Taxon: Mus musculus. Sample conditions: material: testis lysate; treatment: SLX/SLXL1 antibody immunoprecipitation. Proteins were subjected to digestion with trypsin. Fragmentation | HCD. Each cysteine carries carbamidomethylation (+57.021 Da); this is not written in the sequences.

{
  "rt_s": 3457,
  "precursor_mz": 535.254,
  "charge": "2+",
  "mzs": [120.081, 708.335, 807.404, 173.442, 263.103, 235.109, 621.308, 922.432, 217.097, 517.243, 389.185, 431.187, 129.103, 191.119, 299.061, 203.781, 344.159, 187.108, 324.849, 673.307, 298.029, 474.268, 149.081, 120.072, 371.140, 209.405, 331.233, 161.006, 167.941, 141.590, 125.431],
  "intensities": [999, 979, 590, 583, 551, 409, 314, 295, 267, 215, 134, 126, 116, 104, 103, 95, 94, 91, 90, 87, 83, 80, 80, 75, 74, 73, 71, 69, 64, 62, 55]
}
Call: FDVSSQQMK
Posterior probability: 99%
Competing matches: none found
Molecular formula: C45H72N12O16S | Theoretical neutral mass: 1068.4910 Da | Matched intensity: 70%
Explained peaks: [(120.081, "F immonium"), (708.335, "y6"), (807.404, "y7"), (263.103, "b2"), (235.109, "a2"), (621.308, "y5"), (922.432, "y8"), (517.243, "y4-NH3"), (389.185, "y3-NH3"), (431.187, "internal-SSQQ"), (129.103, "y1-H2O"), (344.159, "b3-H2O"), (187.108, "internal-VS")]